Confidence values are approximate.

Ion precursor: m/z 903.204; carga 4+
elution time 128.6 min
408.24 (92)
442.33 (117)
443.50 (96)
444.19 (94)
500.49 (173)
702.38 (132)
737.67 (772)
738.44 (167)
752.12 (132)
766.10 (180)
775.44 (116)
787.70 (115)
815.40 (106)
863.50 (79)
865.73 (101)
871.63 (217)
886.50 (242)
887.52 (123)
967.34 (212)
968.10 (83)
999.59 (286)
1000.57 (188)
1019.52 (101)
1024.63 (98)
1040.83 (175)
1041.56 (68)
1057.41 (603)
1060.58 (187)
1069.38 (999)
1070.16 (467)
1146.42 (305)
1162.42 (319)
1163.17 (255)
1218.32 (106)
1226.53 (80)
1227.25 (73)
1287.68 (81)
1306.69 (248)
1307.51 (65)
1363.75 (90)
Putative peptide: (+229.16)-ETGANLAIC(+57.02)QWGFDDEAN(+0.98)HLLLQNNLPAVR [leaning, 65%]; (+229.16)-ETGANLAIC(+57.02)QWGFDDEANHLLLQN(+0.98)NLPAVR [doubtful, 5%]; (+229.16)-ETGANLAIC(+57.02)QWGFDDEANHLLLQNN(+0.98)LPAVR [doubtful, 5%]
The peaks do not settle the modification site.
Marked peaks under the best match: 442.33 = y4; 1024.63 = y9; 752.12 = y13(2+); 787.70 = y14(2+); 967.34 = y17(2+); 1040.83 = y18(2+); 1069.38 = y19(2+); 1162.42 = y20(2+); 775.44 = y20(3+); 1226.53 = y21(2+); 702.38 = b5; 815.40 = b6; 408.24 = b6(2+); 886.50 = b7; 999.59 = b8; 500.49 = b8(2+); 1287.68 = b10; 737.67 = b11(2+); 766.10 = b12(2+); 887.52 = b7 13C; 1000.57 = b8 13C

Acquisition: The sample material stems from Homo sapiens. Recorded for this sample: fraction: 2. Protease: trypsin. The measurements used Orbitrap Fusion Lumos as the mass spectrometer and CID for fragmentation. Fragment tolerance: 0.5 m/z.